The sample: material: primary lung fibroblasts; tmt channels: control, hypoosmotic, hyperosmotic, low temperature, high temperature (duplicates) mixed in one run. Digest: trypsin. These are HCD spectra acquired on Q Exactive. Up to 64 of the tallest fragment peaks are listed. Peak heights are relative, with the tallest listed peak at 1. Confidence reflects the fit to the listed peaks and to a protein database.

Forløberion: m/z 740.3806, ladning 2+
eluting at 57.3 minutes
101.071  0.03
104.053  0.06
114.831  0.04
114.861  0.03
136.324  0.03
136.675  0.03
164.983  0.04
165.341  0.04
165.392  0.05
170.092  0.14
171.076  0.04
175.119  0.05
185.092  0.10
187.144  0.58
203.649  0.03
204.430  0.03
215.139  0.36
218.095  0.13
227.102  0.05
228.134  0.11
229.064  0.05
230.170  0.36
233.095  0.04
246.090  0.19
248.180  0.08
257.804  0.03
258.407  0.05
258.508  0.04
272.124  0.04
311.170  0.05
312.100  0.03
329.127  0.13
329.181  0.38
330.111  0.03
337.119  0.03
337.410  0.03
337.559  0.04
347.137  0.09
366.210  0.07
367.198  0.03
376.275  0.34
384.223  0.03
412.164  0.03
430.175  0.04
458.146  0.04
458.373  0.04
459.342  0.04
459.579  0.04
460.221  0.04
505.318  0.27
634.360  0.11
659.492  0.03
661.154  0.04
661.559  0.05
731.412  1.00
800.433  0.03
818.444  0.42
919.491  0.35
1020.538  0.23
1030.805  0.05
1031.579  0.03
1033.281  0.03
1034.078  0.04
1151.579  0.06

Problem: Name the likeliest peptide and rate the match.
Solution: {"TLNMTTSPEEK(tmt)": "99%"}

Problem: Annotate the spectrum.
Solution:
104.053 immonium M
185.092 int SP
187.144 a2
215.139 b2
218.095 int NM-CO
227.102 int PE
228.134 int LN
230.170 intact tag
233.095 int MT
246.090 int NM
311.170 b3-H2O
329.127 int NMT-H2O
329.181 b3
347.137 int NMT
376.275 y1
460.221 b4
505.318 y2
634.360 y3
731.412 y4
800.433 y5-H2O
818.444 y5
919.491 y6
1020.538 y7
1151.579 y8

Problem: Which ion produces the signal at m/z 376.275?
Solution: The peak at m/z 376.275 is the ion y1, which here means the last residue (K), charge 1+.